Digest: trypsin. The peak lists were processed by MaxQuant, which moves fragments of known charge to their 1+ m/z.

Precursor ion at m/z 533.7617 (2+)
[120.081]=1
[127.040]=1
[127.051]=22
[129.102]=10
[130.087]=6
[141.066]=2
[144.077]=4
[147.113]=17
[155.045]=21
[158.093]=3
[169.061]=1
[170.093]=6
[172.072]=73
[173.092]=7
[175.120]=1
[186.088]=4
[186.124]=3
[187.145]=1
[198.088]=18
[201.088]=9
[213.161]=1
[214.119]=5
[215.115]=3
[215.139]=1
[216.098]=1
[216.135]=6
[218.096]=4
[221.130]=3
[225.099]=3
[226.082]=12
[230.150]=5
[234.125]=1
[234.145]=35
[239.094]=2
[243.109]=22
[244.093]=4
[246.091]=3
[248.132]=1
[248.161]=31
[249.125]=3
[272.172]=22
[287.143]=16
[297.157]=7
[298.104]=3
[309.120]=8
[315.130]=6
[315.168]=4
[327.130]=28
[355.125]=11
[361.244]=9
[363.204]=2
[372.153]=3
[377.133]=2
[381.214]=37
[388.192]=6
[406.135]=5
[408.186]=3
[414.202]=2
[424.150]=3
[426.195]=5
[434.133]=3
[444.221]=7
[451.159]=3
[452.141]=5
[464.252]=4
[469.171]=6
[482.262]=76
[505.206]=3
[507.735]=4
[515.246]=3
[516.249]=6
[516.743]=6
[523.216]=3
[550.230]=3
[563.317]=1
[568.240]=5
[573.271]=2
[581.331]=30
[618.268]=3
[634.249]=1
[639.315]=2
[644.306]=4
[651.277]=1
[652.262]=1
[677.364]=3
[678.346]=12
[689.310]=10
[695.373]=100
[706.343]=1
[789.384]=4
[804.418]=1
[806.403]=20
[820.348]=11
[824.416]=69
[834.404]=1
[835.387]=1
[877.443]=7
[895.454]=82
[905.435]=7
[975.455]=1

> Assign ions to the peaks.
imm F (120.081); y1-H2O (129.102); y1-NH3 (130.087); a2 (144.077); y1 (147.113); b2-NH3 (155.045); internal NA-CO (158.093); b2 (172.072); internal AE-CO (173.092); internal NA (186.088); internal NV-CO (186.124); internal AE (201.088); internal NV (214.119); a3 (215.115); internal EN-CO (216.098); y2-H2O (216.135); internal TF-CO (221.130); b3-H2O (225.099); b3-NH3 (226.082); y2 (234.145); b3 (243.109); internal EN (244.093); internal TF (249.125); internal NVT-H2O (297.157); internal NAE (315.130); internal NVT (315.168); b4-NH3 (355.125); y3-H2O (363.204); b4 (372.153); y3 (381.214); internal AENV (414.202); y4-H2O (464.252); b5-NH3 (469.171); y4 (482.262); y5-H2O (563.317); b6-NH3 (568.240); y5 (581.331); y6-H2O (677.364); y6-NH3 (678.346); y6 (695.373); y7-H2O (806.403); y7 (824.416); y8-H2O (877.443); y8 (895.454)

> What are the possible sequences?
1. GNAENVTFSK | 0.99

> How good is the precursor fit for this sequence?
The calculated value is m/z 533.7618, and the resulting error is -0.2 ppm.